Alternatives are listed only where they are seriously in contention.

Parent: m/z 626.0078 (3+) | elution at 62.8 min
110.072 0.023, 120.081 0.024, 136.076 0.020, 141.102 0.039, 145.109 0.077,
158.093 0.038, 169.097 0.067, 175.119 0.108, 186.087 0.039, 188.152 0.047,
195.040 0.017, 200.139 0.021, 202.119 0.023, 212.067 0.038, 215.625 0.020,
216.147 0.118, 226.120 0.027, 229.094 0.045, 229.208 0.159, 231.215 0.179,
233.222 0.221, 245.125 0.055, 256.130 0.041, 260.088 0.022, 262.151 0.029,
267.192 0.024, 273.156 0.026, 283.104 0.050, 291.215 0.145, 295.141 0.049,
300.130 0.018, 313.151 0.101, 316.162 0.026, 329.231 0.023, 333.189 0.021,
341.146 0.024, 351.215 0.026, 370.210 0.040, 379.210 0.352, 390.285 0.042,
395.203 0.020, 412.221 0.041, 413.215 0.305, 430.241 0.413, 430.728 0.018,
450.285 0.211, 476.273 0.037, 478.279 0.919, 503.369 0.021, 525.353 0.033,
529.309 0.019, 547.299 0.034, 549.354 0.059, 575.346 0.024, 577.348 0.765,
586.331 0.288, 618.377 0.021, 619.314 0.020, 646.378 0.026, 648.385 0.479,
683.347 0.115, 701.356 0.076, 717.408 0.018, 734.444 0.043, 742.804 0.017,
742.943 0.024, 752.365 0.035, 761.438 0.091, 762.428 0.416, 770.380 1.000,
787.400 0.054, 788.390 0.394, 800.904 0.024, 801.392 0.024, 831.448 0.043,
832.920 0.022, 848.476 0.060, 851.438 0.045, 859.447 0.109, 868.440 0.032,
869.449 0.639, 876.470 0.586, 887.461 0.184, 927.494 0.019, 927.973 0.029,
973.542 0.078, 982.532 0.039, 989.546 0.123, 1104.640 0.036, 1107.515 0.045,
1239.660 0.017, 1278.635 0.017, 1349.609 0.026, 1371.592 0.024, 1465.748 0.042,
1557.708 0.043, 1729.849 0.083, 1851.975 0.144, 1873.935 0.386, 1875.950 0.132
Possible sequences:
1. [iTRAQ4plex]-AYVVANNLVSN[Deamidated]GVPASR (prob. 0.99)
PTMs: an iTRAQ 4-plex tag on the N-terminus and deamidation on N11 | Monoisotopic mass: 1874.9972 Da | Precursor error: +2.3 ppm | Intensity explained: 73% | Backbone bonds with an ion: 16 of 16 | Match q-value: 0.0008 | From protein: Outer membrane protein P.III (P07050) | Position in protein: 152-168 | Species: Neisseria gonorrhoeae
Labelled peaks:
- 175.119: y1
- 262.151: y2
- 333.189: y3
- 430.241: y4
- 215.625: y4²⁺
- 529.309: y5
- 586.331: y6
- 701.356: y7
- 788.390: y8
- 887.461: y9
- 216.147: b1
- 379.210: b2
- 478.279: b3
- 577.348: b4
- 648.385: b5
- 762.428: b6
- 876.470: b7
- 989.546: b8
- 158.093: y1-NH3
- 245.125: y2-NH3
- 316.162: y3-NH3
- 413.215: y4-NH3
- 683.347: y7-H2O
- 770.380: y8-H2O
- 869.449: y9-H2O
- 982.532: y10-H2O
- 859.447: b7-NH3
- 188.152: a1
- 351.215: a2
- 450.285: a3
- 549.354: a4
- 848.476: a7
- 141.102: PA-CO internal
- 169.097: PA internal
- 186.087: AN internal
- 229.094: NN internal
- 256.130: PAS internal
- 260.088: SN[Deamidated]G internal
- 300.130: ANN internal
- 136.076: immonium Y
- 145.109: tag ion

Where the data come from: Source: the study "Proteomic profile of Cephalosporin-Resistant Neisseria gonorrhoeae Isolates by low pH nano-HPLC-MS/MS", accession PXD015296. The sample material stems from Neisseria gonorrhoeae. The study compares the whole-cell proteomes of three extended-spectrum cephalosporin-resistant Neisseria gonorrhoeae clinical isolates with the susceptible reference strain ATCC 49226 to explore resistance mechanisms. All four strains were labelled with iTRAQ 4plex, mixed, and fractionated by high-pH reversed-phase chromatography before low-pH nano-LC-MS/MS. Sample details: material: cells; medium: GC agar; time: 20 h growth; extract: whole-cell lysate, tryptic peptides; itraq channels: reference strain ATCC 49226 (114) and three cephalosporin-resistant clinical isolates (115, 116, 117). Digestion of the proteins employed trypsin. Instrument: Q Exactive.